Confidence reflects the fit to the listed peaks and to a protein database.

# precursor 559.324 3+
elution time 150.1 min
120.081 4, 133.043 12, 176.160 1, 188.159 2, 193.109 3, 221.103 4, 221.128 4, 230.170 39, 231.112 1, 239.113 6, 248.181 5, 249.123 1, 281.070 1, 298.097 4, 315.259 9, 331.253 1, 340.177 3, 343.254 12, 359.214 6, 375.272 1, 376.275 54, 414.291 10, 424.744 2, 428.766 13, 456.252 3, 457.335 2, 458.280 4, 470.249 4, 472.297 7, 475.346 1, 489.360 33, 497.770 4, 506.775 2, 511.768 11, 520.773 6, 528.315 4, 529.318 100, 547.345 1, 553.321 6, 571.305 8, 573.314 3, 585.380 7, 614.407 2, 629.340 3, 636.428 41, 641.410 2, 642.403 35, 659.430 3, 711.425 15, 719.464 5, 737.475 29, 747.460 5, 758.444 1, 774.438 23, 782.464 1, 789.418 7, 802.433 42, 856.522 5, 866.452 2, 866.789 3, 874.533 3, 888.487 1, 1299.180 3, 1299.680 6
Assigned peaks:
b3 529.318
y1 376.275
b5 802.433
y3 636.428
intact tag 230.170
b4 642.403
y2 489.360
y4 737.475
a5 774.438
y5-H2O²⁺ 428.766
b1 343.254
Imm-C(cam) 133.043
b7-H2O²⁺ 511.768
b2 414.291
a1 315.259
internal HT 239.113
prec-H2O³⁺ 553.321
b7²⁺ 520.773
y4-H2O 719.464
y5-H2O 856.522
internal TF-CO 221.128
b6²⁺ 470.249
internal HT-H2O 221.103
internal C[Carbamidomethyl]H 298.097
Imm-F 120.081
y5 874.533
a4 614.407
internal TF 249.123
internal TF-H2O 231.112
Shortlist:
1) [TMT6plex]-IADLC[Carbamidomethyl]HTFIK[TMT6plex], 0.99
Mods: a TMT 6/10/11-plex tag on the N-terminus, carbamidomethylation on C5 and a TMT 6/10/11-plex tag on K10 | Chemical formula: C71[13C]8H128N16[15N]2O19S | Bond coverage: 9 of 9 | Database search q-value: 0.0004 | Source protein: Translation initiation factor eIF2B subunit alpha (EIF2B1, Q14232) | Location: 111-120 | Observed mass: 1674.950 Da | Order taken from the database: none

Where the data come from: The sample was sourced from Homo sapiens. For digestion, trypsin was used. Recorded with HCD fragmentation (instrument: Q Exactive).